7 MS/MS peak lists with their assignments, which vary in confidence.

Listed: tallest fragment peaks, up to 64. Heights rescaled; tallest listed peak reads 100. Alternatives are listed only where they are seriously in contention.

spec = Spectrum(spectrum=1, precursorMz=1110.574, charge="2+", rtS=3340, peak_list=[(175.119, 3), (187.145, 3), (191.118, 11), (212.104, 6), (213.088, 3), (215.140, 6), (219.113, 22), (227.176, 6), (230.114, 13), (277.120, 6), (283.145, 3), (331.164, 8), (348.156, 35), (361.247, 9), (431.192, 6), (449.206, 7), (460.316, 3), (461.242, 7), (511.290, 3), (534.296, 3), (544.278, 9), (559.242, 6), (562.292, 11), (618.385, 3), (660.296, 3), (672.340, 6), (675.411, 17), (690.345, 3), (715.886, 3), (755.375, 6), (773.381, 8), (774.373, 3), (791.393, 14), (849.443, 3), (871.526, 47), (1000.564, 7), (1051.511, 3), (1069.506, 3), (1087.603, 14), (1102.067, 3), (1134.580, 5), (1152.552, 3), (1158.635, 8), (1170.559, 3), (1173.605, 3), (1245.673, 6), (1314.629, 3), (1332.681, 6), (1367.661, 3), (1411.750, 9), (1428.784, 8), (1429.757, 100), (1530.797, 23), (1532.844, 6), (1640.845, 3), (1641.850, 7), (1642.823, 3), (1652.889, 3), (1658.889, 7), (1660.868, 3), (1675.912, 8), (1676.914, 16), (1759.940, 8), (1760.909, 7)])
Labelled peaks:
- y1+ +R, 175.119
- y4+ +QAS, 461.242
- y5+ +T, 562.292
- y12+, 1245.673
- y14+ +IA, 1429.757
- b12+, 1411.750
- y5-H2O+, 544.278
- b2-H2O+, 213.088
Proposed peptides:
* ETEC[Carbamidomethyl]LRIAKPNVSASTQASR isolated at M+2, 50%

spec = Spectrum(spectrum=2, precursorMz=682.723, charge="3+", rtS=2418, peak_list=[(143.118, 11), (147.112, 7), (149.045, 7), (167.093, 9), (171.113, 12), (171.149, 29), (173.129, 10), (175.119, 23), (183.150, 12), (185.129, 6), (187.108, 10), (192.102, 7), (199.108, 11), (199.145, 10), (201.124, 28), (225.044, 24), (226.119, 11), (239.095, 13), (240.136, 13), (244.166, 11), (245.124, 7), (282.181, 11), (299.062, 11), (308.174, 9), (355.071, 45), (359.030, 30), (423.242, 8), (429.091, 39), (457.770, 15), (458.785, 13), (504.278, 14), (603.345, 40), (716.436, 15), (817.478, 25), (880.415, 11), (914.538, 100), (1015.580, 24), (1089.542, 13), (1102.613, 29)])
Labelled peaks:
- y1+ +R, 175.119
- y4+ +E[Methyl]VS, 504.278
- y5+ +V, 603.345
- y6+ +L, 716.436
- y7+ +T, 817.478
- y8+ +P, 914.538
- y8++, 457.770
- y9+ +T, 1015.580
- y10+ +S, 1102.613
- y2-NH3+, 245.124
- internal TP-CO, 171.113
- internal VS, 187.108
- internal TP, 199.108
- internal PQ, 226.119
Proposed peptides:
* YTKKVPQVSTPTLVE[Methyl]VSR, 85%
Modifications: methylation on E15
Calculated monoisotopic mass: 2045.1521 Da
Explained intensity: 47%
Residues the ladder does not order: Y1-V8, E15-S17

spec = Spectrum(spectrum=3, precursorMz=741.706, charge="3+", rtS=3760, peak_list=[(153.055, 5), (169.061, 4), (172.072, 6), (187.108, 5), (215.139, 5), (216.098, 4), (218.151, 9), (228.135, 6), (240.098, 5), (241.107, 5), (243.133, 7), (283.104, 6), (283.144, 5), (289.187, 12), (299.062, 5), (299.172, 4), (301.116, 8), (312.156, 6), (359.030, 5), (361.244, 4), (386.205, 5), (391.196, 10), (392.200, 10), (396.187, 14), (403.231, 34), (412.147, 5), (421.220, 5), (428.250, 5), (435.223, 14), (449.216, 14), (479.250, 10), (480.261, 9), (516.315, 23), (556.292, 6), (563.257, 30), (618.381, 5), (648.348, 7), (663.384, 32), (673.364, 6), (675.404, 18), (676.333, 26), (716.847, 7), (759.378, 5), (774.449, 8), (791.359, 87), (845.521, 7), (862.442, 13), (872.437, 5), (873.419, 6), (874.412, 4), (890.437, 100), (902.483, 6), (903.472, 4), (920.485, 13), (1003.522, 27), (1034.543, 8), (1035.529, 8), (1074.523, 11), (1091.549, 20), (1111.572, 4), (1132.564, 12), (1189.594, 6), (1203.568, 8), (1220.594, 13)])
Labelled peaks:
- y9+, 1003.522
- y10+ +A, 1074.523
- y18++, 862.442
- b4+, 386.205
- b15+, 1220.594
- b3-NH3+, 312.156
- b14-NH3+, 1132.564
- b15-NH3+, 1203.568
Proposed peptides:
* KAEGGGGGGRPGAPAAGDGK[Butyryl]TEQK, 20%
* KAEGGGGGGRPGAPAAGDGKTEQK[Butyryl], 10%

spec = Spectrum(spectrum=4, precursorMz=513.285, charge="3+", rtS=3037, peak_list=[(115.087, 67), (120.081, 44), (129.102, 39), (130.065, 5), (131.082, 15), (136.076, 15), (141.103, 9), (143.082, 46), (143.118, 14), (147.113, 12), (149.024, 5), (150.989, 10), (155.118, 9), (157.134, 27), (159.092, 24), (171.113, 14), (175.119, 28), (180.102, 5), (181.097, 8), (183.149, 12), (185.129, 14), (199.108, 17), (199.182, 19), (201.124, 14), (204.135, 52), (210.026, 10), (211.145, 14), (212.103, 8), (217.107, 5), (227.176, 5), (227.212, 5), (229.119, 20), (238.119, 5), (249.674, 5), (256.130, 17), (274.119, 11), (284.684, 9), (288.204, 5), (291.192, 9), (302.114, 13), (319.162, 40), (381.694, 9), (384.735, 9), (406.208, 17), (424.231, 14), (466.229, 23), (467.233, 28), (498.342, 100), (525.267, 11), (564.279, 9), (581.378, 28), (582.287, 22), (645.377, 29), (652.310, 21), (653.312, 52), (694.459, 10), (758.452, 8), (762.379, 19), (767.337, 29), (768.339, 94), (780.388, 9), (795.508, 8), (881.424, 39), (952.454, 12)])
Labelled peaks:
- y1+ +R, 175.119
- y2+ +I, 288.204
- y4+ +PL, 498.342
- y4++, 249.674
- y5+ +M[Oxidation], 645.377
- b2+ +[Carbamidomethyl]-TP, 256.130
- b5+ +TPA, 525.267
- b6+ +G, 582.287
- b8+ +PT, 780.388
- y5-CH4SO+, 581.378
- y6-CH4SO+, 694.459
- y7-CH4SO+, 795.508
- b2-H2O+, 238.119
- b6-H2O+, 564.279
- b8-H2O+, 762.379
- a1+, 131.082
Proposed peptides:
* [Carbamidomethyl]-TPTPAGPTIM[Oxidation]PLIR, 45%

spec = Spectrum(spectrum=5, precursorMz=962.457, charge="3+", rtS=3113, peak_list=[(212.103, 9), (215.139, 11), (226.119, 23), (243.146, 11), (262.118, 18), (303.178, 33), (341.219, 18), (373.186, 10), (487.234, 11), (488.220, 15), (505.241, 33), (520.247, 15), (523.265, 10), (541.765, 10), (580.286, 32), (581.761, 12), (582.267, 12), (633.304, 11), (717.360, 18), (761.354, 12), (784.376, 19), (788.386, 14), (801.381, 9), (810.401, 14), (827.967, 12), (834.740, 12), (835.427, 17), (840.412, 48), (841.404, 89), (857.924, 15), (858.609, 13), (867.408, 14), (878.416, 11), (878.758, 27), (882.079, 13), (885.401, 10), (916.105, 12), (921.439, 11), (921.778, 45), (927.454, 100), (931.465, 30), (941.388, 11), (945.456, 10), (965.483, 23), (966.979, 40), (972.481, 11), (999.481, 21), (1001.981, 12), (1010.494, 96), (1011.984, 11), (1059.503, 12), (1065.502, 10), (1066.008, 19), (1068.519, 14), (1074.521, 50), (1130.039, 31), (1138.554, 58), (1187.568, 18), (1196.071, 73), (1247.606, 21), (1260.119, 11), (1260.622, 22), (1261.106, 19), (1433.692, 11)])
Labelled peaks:
- y2+ +QR, 303.178
- y6+, 788.386
- y8+ +PN, 999.481
- b2+ +FN, 262.118
- b4+ +KD, 505.241
- b5+ +Q, 633.304
- b6+ +Q, 761.354
- b14++, 878.416
- y7-NH3+, 885.401
- y16-H2O++, 1010.494
- b3-NH3+, 373.186
- b4-H2O+, 487.234
- b4-NH3+, 488.220
- internal ILN, 341.219
Proposed peptides:
* FNKDQQSAFYE[Carbamidomethyl]ILNMPNLNEEQR, 20%
* FNKDQQSAFYEILNM[Carbamidomethyl]PNLNEEQR, 15%

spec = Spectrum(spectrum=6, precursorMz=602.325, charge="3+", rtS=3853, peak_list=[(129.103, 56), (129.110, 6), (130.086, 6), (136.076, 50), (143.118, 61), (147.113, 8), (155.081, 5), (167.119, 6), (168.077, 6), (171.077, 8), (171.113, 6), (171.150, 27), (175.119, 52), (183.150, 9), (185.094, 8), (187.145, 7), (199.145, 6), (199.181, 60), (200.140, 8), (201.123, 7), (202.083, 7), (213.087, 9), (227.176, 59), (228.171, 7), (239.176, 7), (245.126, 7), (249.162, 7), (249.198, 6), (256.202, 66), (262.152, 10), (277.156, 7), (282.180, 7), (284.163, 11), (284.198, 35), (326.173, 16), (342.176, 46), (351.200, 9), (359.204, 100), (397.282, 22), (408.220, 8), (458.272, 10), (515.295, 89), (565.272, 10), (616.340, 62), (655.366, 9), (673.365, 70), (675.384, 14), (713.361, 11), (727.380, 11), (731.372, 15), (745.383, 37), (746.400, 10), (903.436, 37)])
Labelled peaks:
- y1+ +R, 175.119
- y2+ +S, 262.152
- y3+ +P, 359.204
- y4+ +V, 458.272
- y5+ +G, 515.295
- y6+ +T, 616.340
- y7+ +E, 745.383
- b1+ +[Carbamidomethyl]-L, 171.113
- b2+ +L, 284.198
- b3+ +I, 397.282
- b6+ +YDA, 746.400
- y2-NH3+, 245.126
- y3-NH3+, 342.176
- y7-H2O+, 727.380
- a1+, 143.118
- a2+, 256.202
- internal PS, 185.094
- internal LI-CO, 199.181
- internal SN, 202.083
- internal LI, 227.176
- internal IY-CO, 249.162
- internal IY, 277.156
- internal VPS, 284.163
- imm(Y), 136.076
Proposed peptides:
* [Carbamidomethyl]-LLIYDASNLETGVPSR, 85%
Modifications: carbamidomethylation on the N-terminus
Calculated monoisotopic mass: 1803.9367 Da
Explained intensity: 67%
Residues the ladder does not order: Y4-A6, S7-L9

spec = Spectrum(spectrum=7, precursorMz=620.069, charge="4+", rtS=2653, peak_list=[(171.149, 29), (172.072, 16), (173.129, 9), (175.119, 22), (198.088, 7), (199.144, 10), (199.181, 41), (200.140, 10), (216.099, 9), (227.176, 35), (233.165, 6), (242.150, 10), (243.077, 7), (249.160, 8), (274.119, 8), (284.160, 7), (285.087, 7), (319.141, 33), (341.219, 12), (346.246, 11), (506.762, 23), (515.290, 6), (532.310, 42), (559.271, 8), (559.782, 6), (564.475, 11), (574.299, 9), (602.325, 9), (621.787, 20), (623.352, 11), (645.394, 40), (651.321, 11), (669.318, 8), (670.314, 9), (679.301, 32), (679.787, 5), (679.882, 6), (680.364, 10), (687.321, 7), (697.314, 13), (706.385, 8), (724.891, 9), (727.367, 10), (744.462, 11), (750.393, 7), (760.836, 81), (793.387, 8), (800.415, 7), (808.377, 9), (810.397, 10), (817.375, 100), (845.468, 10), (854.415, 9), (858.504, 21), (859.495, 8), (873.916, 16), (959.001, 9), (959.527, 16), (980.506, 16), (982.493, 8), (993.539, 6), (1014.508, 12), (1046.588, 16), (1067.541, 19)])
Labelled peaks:
- y3+ +AKK, 346.246
- y5+ +GE, 532.310
- y6+ +L, 645.394
- y7+ +V, 744.462
- y8+ +N, 858.504
- y10+ +ST, 1046.588
- y18++, 959.001
- b2+ +NG, 172.072
- b3+ +F, 319.141
- b10++, 559.782
Proposed peptides:
* NGFIQSLKDDPSQSTNVLGEAKK isolated at M+1, 50%
* NGFIQSLKDDPSQ[Deamidated]STNVLGEAKK, 25%
* NGFIQ[Deamidated]SLKDDPSQSTNVLGEAKK, 10%

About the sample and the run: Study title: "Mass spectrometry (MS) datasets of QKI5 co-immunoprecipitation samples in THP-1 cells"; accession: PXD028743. Biological source: Homo sapiens. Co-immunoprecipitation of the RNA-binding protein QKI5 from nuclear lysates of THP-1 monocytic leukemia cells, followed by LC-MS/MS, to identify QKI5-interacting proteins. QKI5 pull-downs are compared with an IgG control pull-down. Nuclei isolated by subcellular fractionation, lysed in RIPA buffer, immunoprecipitated with anti-QKI5 or IgG plus protein A beads; eluates run on SDS-PAGE, bands excised, in-gel trypsin digestion, desalting; LC-MS/MS on Q Exactive. Conditions of this sample: strain: THP-1; material: nuclear lysate; treatment: anti-QKI5 immunoprecipitation. Digestion enzyme: trypsin. Instrument = Q Exactive; fragmentation = HCD.